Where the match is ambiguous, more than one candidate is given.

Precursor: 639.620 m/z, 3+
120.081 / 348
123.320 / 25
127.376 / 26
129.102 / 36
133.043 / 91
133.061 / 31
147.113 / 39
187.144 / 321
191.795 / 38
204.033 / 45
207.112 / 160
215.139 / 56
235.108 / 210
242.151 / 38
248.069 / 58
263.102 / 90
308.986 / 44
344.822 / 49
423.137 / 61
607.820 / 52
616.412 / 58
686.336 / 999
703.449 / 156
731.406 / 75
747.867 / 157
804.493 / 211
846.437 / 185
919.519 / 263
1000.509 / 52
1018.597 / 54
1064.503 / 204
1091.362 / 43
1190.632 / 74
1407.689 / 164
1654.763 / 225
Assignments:
147.113 y1
616.412 y5
703.449 y6
804.493 y7
919.519 y8
1018.597 y9
1190.632 y11
1407.689 y13
747.867 y14++
1654.763 y15
263.102 b2
423.137 b3
129.102 y1-H2O
235.108 a2
248.069 internal C[Carbamidomethyl]S
120.081 imm F
133.043 imm C(cam)
Proposed sequence: FDC[Carbamidomethyl]SGC[Carbamidomethyl]GDVDTSTVIRK, 99%
Elemental formula: C77H125N23O30S2
Explained intensity: 48%
Backbone bonds with an ion: 10 of 16
Organism: Trichoplusia ni

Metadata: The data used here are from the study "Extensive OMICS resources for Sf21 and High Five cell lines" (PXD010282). Species in the dataset: Spodoptera frugiperda and Trichoplusia ni. Protein digestion was performed with trypsin. Charge deconvolution was applied to those fragments whose charge was readable.